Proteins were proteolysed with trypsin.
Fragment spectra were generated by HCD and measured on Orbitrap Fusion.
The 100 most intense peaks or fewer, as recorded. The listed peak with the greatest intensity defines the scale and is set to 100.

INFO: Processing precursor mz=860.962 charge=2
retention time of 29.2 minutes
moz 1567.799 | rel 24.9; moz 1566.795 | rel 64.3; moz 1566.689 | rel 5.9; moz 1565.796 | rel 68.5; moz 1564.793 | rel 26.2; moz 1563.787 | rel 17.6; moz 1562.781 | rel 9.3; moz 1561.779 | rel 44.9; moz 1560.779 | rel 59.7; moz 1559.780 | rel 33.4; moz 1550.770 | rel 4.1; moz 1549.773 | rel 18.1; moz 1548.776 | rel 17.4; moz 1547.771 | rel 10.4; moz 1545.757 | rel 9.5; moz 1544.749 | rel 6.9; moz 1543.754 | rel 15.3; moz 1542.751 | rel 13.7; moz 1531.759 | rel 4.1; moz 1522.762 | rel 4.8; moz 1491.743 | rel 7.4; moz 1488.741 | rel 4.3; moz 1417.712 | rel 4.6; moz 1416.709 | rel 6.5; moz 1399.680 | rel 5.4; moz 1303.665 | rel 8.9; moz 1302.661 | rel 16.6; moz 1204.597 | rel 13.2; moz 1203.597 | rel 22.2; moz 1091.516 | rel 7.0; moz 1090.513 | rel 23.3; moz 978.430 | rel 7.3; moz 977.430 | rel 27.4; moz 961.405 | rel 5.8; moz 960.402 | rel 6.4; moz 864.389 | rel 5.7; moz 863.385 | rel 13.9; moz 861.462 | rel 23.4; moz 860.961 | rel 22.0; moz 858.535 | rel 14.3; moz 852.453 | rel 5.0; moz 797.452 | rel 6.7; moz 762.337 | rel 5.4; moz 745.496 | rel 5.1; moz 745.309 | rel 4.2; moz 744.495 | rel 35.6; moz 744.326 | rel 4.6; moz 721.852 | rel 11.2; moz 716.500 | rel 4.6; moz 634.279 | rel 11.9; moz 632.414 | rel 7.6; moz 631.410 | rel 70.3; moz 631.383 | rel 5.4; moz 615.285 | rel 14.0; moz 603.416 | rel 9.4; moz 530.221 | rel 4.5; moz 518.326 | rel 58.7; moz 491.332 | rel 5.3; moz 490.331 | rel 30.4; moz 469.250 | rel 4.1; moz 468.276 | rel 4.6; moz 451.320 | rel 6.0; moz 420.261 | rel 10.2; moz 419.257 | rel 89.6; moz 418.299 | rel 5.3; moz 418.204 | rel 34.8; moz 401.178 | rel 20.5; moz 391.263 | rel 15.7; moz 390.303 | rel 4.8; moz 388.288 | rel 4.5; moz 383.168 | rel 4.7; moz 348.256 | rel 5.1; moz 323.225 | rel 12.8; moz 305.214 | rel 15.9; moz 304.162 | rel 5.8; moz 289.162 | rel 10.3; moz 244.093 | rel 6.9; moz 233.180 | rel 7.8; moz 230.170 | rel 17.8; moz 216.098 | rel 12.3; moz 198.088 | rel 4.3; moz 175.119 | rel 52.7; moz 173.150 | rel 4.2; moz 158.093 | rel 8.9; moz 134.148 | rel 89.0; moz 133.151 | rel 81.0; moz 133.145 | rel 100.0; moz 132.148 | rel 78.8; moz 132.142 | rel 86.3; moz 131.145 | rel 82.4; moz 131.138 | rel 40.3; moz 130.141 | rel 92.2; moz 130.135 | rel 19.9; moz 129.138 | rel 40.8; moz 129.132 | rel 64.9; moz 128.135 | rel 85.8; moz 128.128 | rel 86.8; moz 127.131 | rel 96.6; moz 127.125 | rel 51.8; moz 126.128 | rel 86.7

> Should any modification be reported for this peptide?
Yes. Reportable: a TMTpro tag on the N-terminus.

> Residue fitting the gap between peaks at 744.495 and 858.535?
Taking the difference yields 114.040, in agreement with asparagine (N), residue mass 114.043.

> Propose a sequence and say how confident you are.
[TMTpro]-NVLINTQSENER (confidence 0.99)

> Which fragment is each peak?
126.13 [tag reporter], 127.13 [tag reporter], 127.13 [tag reporter], 128.13 [tag reporter], 128.14 [tag reporter], 129.13 [tag reporter], 129.14 [tag reporter], 130.14 [tag reporter], 130.14 [tag reporter], 131.14 [tag reporter], 131.15 [tag reporter], 132.14 [tag reporter], 132.15 [tag reporter], 133.15 [tag reporter], 133.15 [tag reporter], 134.15 [tag reporter], 158.09 [y1-NH3], 175.12 [y1], 198.09 [int NT-H2O], 216.10 [int NT], 244.09 [int EN], 304.16 [y2], 305.21 [intact tag], 391.26 [a1], 401.18 [y3-NH3], 418.20 [y3], 419.26 [b1], 420.26 [b1 M+1], 490.33 [a2], 491.33 [a2 M+1], 518.33 [b2], 530.22 [y4-NH3], 603.42 [a3], 631.41 [b3], 632.41 [b3 M+1], 634.28 [y5], 716.50 [a4], 744.33 [y6-H2O], 744.50 [b4], 745.31 [y6-NH3], 745.50 [b4 M+1], 762.34 [y6], 852.45 [precursor-NH3++], 858.54 [b5], 860.96 [precursor++], 861.46 [precursor++ M+1], 863.39 [y7], 864.39 [y7 M+1], 960.40 [y8-NH3], 961.41 [y8-NH3 M+1], 977.43 [y8], 978.43 [y8 M+1], 1090.51 [y9], 1091.52 [y9 M+1], 1203.60 [y10], 1204.60 [y10 M+1], 1302.66 [y11], 1303.67 [y11 M+1]

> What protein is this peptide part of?
Bicaudal D homolog 2 (Drosophila) (Bicd2, Q496Z1), residues 130 to 141.

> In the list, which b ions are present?
b1, b2, b3, b4 and b5.

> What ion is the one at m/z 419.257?
The ion b1 accounts for m/z 419.257: the first residue (N), charge 1+.

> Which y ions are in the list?
y1, y2, y3, y5, y6, y7, y8, y9, y10 and y11.